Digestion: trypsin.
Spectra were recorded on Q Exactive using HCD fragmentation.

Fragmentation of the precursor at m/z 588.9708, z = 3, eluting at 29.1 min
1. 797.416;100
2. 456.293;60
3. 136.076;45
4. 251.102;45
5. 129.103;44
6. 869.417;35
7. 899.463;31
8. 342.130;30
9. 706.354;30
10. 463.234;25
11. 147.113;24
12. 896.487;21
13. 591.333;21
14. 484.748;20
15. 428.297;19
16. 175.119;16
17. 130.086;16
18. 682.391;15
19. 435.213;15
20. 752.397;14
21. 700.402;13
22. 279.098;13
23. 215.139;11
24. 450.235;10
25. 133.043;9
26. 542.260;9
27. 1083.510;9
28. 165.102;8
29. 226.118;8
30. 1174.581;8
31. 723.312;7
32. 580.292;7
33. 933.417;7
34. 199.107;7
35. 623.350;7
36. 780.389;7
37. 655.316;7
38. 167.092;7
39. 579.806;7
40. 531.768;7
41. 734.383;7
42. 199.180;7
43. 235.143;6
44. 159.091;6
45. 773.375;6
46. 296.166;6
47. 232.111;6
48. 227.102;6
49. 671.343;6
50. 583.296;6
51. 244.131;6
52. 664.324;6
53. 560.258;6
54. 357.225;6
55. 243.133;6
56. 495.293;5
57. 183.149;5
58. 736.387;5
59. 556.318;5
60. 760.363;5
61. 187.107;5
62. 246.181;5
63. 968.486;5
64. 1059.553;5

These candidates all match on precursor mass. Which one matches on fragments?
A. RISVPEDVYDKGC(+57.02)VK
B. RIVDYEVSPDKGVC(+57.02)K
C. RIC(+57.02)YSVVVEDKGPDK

The answer is A. Per candidate, the matched b and y ions number 21 for A, 7 for B and 2 for C.

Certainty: confident
What each peak is: 147.113 = y1+, 246.181 = y2+, 463.234 = y4+, 591.333 = y5+, 296.166 = y5++, 706.354 = y6+, 869.417 = y7+, 435.213 = y7++, 968.486 = y8+, 484.748 = y8++, 1083.510 = y9+, 542.260 = y9++, 655.316 = y11++, 357.225 = b3+, 456.293 = b4+, 682.391 = b6+, 797.416 = b7+, 896.487 = b8+, 1059.553 = b9+, 1174.581 = b10+, 760.363 = b13++, 129.103 = y1-H2O+, 130.086 = y1-NH3+, 780.389 = b7-NH3+, 671.343 = b12-H2O++, 428.297 = a4+, 583.296 = parent-NH3+++, 187.107 = internal-SV, 199.107 = internal-PE-CO, 227.102 = internal-PE, 244.131 = internal-DK, 251.102 = internal-YD-CO, 279.098 = internal-YD, 342.130 = internal-PED, 133.043 = imm. C(cam), 136.076 = imm. Y